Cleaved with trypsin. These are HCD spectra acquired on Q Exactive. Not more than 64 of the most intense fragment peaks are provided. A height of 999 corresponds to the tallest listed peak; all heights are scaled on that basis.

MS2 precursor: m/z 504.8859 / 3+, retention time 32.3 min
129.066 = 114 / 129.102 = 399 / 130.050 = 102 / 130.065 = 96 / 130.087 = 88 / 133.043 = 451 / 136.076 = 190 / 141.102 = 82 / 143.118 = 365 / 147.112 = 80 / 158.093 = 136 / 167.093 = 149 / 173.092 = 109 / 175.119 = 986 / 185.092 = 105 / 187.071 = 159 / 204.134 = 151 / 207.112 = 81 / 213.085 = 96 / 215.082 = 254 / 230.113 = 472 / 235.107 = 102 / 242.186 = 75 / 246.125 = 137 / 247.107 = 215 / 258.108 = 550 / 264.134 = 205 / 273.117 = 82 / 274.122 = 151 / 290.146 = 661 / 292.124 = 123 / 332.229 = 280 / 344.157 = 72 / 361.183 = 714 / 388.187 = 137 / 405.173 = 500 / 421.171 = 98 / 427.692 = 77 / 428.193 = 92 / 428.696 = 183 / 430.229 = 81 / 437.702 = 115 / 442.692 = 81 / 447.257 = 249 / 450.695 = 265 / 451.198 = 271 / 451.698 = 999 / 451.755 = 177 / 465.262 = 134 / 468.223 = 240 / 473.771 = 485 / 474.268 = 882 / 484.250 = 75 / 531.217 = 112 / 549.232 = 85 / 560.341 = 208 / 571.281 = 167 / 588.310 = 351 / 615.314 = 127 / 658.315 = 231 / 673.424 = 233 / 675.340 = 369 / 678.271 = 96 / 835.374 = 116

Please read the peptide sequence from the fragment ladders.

For precursor m/z 504.8859 and charge 3+: neutral mass 1511.636 Da.

From the C-terminus, the y series, with water plus one proton (19.018) as its origin:
y1 175.119: +156.101 = R
y2 290.146: +115.027 = D
y3 361.183: +71.037 = A
y4 474.268: +113.085 = L/I
y5 588.310: +114.042 = N
y6 675.340: +87.030 = S
y7 835.374: +160.034 = C(+57.02)
The last y ion falls 677.27 short of MH+, which corresponds to a gap, not read here

The b series is read from the N-terminus and starts from a proton (1.007):
b1 129.066: +128.059 = A with the terminal +57.02
b2 258.108: +129.042 = E
b3 405.173: +147.065 = F
b5 549.232: +144.059 = a gap that may be G + S (this step gives no order)
b6 678.271: +129.039 = E

That gives [Carbamidomethyl]-AEF{144.059}EC[Carbamidomethyl]SNLADR; these steps do not settle the rest. Mass does not tell L from I, so L stands for either.

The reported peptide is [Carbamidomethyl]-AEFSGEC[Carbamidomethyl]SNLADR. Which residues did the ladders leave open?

144.059 = SG (calculated 144.053)
Calculated mass 1511.631 Da; observed 1511.636 Da.

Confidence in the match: 90%
Fragment assignments: 129.066 -> b_1; 133.043 -> imm C(cam); 158.093 -> y_1-NH3; 175.119 -> y_1; 187.071 -> int GE; 207.112 -> int FS-CO; 230.113 -> a_2; 235.107 -> int FS; 258.108 -> b_2; 273.117 -> y_2-NH3; 290.146 -> y_2; 344.157 -> y_3-NH3; 361.183 -> y_3; 405.173 -> b_3; 421.171 -> int EFSG; 474.268 -> y_4; 531.217 -> b_5-H2O; 549.232 -> b_5; 571.281 -> y_5-NH3; 588.310 -> y_5; 658.315 -> y_6-NH3; 675.340 -> y_6; 678.271 -> b_6; 835.374 -> y_7